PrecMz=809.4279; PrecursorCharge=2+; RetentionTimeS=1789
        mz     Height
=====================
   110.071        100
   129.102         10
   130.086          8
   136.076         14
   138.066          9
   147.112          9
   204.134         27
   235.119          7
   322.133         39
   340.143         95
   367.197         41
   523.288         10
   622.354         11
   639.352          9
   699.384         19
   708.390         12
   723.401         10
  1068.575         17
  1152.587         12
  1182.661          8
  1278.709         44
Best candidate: AMHPLTLMTVGVYGK - very high
Error: -0.4 ppm
Cleavages seen: 10 of 14
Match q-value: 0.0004
Source protein: Protein-methionine-sulfoxide reductase catalytic subunit MsrP (msrP, Q8XB74)
Position in protein: 213-227
Termini: one end was not made by the enzyme
Residues the ladder does not order: A1-M2, P4-L5, T6-M8
Assigned peaks: immonium H 110.07; b3 340.14; y12 1278.71; y3 367.20; b3-18 322.13; y2 204.13; y13-18(2+) 699.38; y10 1068.58; immonium Y 136.08; b11 1152.59; y13(2+) 708.39; y6 622.35; y7 723.40; y5 523.29; y1-18 129.10; y1 147.11; y1-17 130.09; int HP 235.12

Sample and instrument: The biological material was derived from Escherichia coli. Protein cleavage by trypsin. The instrument was Orbitrap Astral.